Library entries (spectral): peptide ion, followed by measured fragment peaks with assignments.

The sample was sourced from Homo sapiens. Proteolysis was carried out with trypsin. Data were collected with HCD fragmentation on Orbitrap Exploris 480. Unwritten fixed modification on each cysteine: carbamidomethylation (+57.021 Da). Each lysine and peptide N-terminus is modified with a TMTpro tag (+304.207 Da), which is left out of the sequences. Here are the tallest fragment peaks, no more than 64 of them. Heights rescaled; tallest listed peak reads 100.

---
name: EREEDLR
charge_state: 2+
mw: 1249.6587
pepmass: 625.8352
mzs: [112.087, 113.071, 115.086, 116.070, 156.113, 157.108, 158.092, 171.076, 175.119, 230.170, 237.123, 271.176, 288.202, 323.224, 361.182, 403.230, 434.256, 451.320, 482.238, 530.219, 532.273, 547.783, 575.312, 588.301, 590.358, 595.819, 604.825, 608.810, 616.833, 617.322, 661.314, 800.389, 803.334, 808.351, 820.447, 831.409, 848.443, 865.468, 866.453, 891.484, 921.448, 934.432, 946.442, 963.468, 986.455, 1020.461, 1030.498, 1034.507, 1035.512, 1036.513, 1072.505, 1073.503, 1075.518, 1076.549, 1077.522, 1078.522, 1079.528, 1090.528, 1090.626, 1093.543, 1094.561, 1095.539, 1096.540, 1096.650]
intensities: [3, 2, 2, 2, 3, 2, 4, 2, 27, 2, 5, 5, 100, 4, 2, 2, 3, 2, 5, 2, 2, 5, 4, 3, 2, 7, 3, 2, 4, 25, 2, 7, 2, 2, 4, 2, 7, 3, 2, 12, 2, 2, 11, 79, 4, 2, 2, 1, 2, 2, 3, 5, 2, 3, 3, 3, 4, 3, 2, 2, 4, 2, 3, 2]
ann: ["imm. R-17", null, null, null, null, "y1-18", "y1-17", null, "y1", null, null, "y2-17", "y2", null, null, "y3", "b1", null, "b5(2+)", "internal-REED", "y4", null, null, null, "b2", null, null, null, "precursor-18(2+)", "precursor-17(2+)", "y5", "y6-17", null, null, "a4", "b4-17", "b4", null, null, null, null, null, "b5-17", "b5", null, null, null, null, null, null, null, null, null, "b6", null, null, null, null, null, null, null, null, null, null]
Certainty: firm

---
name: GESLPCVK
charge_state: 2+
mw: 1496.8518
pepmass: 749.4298
mzs: [110.071, 115.086, 120.081, 136.075, 143.081, 171.076, 173.149, 175.119, 230.170, 232.176, 233.179, 242.113, 258.090, 281.124, 281.164, 305.214, 323.224, 357.159, 362.235, 388.288, 451.319, 463.283, 491.277, 503.263, 550.315, 550.387, 560.299, 578.309, 645.389, 646.336, 647.335, 649.344, 651.347, 652.352, 663.398, 665.293, 673.381, 691.393, 710.419, 740.428, 788.448, 807.416, 807.469, 843.429, 857.467, 920.482, 920.557, 948.476, 956.536, 1007.582, 1019.550, 1047.543, 1136.625, 1193.651, 1265.687, 1268.696, 1320.696, 1324.712, 1336.723, 1337.721, 1339.734, 1340.734, 1341.734, 1342.739]
intensities: [8, 2, 6, 2, 2, 7, 2, 6, 21, 4, 7, 2, 3, 2, 2, 14, 9, 3, 8, 5, 34, 4, 15, 2, 4, 10, 3, 37, 4, 5, 7, 4, 6, 8, 21, 2, 7, 48, 5, 3, 3, 2, 100, 2, 2, 4, 6, 12, 3, 6, 4, 9, 2, 4, 2, 5, 2, 2, 13, 23, 13, 13, 20, 27]
ann: [null, null, null, null, null, null, null, null, null, null, null, null, "internal-PC", null, null, "cleaved tag", null, "internal-PCV", "b1", null, "y1", "a2", "b2", null, "a3", "y2", "b3-18", "b3", null, null, null, null, null, null, "a4", null, "b4-18", "b4", "y3", "precursor-18(2+)", "b5", null, "y4", null, null, "a6", "y5", "b6", null, "y6", "a7", "b7", "y7", null, null, null, null, null, null, null, null, null, null, null]
Certainty: firm

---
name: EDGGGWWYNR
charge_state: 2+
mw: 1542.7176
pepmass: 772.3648
mzs: [110.071, 110.606, 112.087, 120.080, 136.075, 153.733, 158.092, 159.091, 175.118, 179.169, 230.170, 232.176, 233.180, 255.108, 272.135, 289.161, 305.214, 323.224, 388.286, 406.261, 434.256, 435.198, 451.319, 452.225, 452.266, 544.228, 549.283, 621.276, 638.303, 720.346, 722.407, 722.908, 763.854, 824.383, 878.429, 881.403, 883.462, 901.473, 906.426, 936.498, 938.428, 978.417, 995.446, 1021.426, 1064.460, 1092.473, 1093.441, 1110.474, 1239.514, 1289.696, 1311.553, 1365.566, 1369.598, 1371.583, 1381.763, 1382.587, 1382.762, 1383.584, 1383.736, 1386.769, 1387.776, 1388.606, 1411.580, 1412.577]
intensities: [4, 5, 2, 4, 7, 4, 5, 16, 20, 3, 9, 2, 9, 2, 5, 3, 10, 8, 2, 3, 9, 4, 9, 3, 5, 2, 21, 3, 2, 7, 2, 5, 2, 2, 5, 2, 3, 2, 14, 2, 3, 5, 100, 3, 9, 5, 5, 23, 2, 2, 4, 13, 2, 2, 2, 10, 4, 82, 3, 2, 4, 8, 3, 3]
ann: [null, null, "imm. R-17", null, "imm. Y", null, "y1-17", "imm. W", "y1", null, null, null, null, null, "y2-17", "y2", "cleaved tag", null, null, "a1", "b1", "y3-17", null, "y3", null, null, "b2", "y4-17", "y4", "b5", null, null, "precursor-17(2+)", "y5", "a6", "y6", null, null, "b6", null, "y7", "y8-17", "y8", null, null, null, "y9-17", "y9", null, null, null, null, "b9", null, null, null, null, null, null, null, null, null, null, null]
Certainty: firm

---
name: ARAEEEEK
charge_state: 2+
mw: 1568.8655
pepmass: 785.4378
mzs: [156.639, 156.973, 157.085, 157.196, 157.307, 173.149, 230.170, 233.180, 305.214, 376.250, 388.287, 451.319, 490.330, 532.351, 575.394, 580.362, 704.438, 709.403, 715.405, 732.430, 755.420, 764.426, 776.433, 776.925, 833.478, 838.446, 844.446, 861.472, 962.520, 967.489, 973.490, 990.516, 1038.525, 1091.564, 1102.528, 1119.558, 1136.580, 1137.569, 1265.665, 1322.683, 1337.701, 1340.708, 1353.712, 1355.719, 1373.726, 1380.707, 1381.705, 1391.709, 1392.712, 1394.718, 1395.722, 1396.723, 1397.727, 1408.735, 1409.735, 1411.744, 1412.745, 1413.747, 1415.752, 1436.736, 1438.736, 1439.733, 1441.741, 1443.749]
intensities: [2, 1, 2, 2, 5, 2, 11, 3, 5, 2, 3, 5, 3, 4, 2, 3, 2, 3, 1, 6, 2, 3, 4, 25, 2, 2, 2, 7, 2, 2, 2, 8, 3, 3, 2, 10, 1, 17, 5, 2, 3, 14, 1, 1, 1, 1, 1, 5, 7, 3, 7, 8, 13, 22, 35, 24, 27, 56, 100, 1, 2, 3, 4, 5]
ann: [null, null, null, null, null, null, null, null, "cleaved tag", "b1", null, "y1", null, "b2", "a3", "y2", "a4", "y3", "b4-17", "b4", null, null, "precursor-18(2+)", "precursor-17(2+)", "a5", "y4", "b5-17", "b5", "a6", "y5", "b6-17", "b6", "y6", "a7", "b7-17", "b7", null, null, null, null, null, null, null, null, null, null, null, null, null, null, null, null, null, null, null, null, null, null, null, null, null, null, null, null]
Certainty: firm